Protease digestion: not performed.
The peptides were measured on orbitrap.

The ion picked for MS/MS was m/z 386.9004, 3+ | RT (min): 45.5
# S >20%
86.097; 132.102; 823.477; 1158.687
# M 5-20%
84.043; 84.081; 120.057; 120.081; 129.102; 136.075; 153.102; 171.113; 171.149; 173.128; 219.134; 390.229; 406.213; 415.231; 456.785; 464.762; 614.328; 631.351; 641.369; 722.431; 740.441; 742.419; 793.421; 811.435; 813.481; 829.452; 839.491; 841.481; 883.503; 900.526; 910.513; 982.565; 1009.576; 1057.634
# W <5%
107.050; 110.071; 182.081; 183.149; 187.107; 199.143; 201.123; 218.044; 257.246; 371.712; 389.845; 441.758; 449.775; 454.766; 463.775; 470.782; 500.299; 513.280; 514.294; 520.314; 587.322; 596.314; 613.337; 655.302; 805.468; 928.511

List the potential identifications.
  TPRGTTKVVSI, 0.99

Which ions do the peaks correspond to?
84.081 → imm. K-17
86.097 → imm. L/I
132.102 → y1
171.113 → a2
171.149 → int. VV-28
187.107 → int. VS
199.143 → int. VV
201.123 → y2-18
219.134 → y2
371.712 → b7(2+)
470.782 → b9(2+)
513.280 → b5
514.294 → b10(2+)
520.314 → y10-18(2+)
596.314 → b6-18
614.328 → b6
641.369 → int. PRGTTK
742.419 → b7
823.477 → b8-18
841.481 → b8
1009.576 → b10-18
1057.634 → y10
1158.687 → prec

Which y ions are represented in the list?
y1, y2 and y10.

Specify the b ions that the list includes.
b5, b6, b7, b8, b9 and b10.

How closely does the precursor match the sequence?
Theoretical m/z 386.8996; mass error +2.2 ppm.

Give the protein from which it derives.
Zinc finger MYM-type protein 3 (ZMYM3, Q14202), residues 1245 to 1255.